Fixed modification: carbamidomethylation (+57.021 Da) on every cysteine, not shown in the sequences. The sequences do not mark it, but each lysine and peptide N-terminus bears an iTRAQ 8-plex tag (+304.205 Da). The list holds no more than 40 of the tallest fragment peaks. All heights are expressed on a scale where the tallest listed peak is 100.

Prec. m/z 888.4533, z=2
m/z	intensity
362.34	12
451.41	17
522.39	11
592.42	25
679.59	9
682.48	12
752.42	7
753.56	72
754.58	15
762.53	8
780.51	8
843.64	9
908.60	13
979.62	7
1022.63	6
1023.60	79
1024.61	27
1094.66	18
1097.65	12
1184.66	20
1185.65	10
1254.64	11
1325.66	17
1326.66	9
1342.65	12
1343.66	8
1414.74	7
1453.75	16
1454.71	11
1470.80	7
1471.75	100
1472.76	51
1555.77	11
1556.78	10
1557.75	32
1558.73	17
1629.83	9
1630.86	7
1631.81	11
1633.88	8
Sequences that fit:
1) GTESTQDACAK	0.99
Chemical formula: C58[13C]14H122N20[15N]2O27S
Theoretical neutral mass: 1774.8981 Da
Matched intensity: 57%
Backbone bonds with an ion: 9 of 10
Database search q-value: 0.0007
Neutral mass: 1774.892 Da
Residues whose order the peaks leave open: T2-E3
Marked peaks: b7 1023.60, y4 753.56, b7 M+1 1024.61, b3 592.42, y8 1184.66, b8 1094.66, b10 1325.66, y1 451.41, y4 M+1 754.58, b6 908.60, y3 682.48, b1 362.34, y7 1097.65, y2 522.39, b9 1254.64, y8 M+1 1185.65, b10 M+1 1326.66, b4 679.59, b5 780.51, b5-H2O 762.53, y6-NH3 979.62, a5 752.42, y10 1414.74

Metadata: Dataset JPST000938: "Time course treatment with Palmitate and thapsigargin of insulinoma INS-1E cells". Sample species: Rattus rattus. Protease for the digest: trypsin. The instrument in this experiment was LTQ Orbitrap Velos; ions were fragmented by CID. MS2 resolution: low (0.5 m/z tolerance).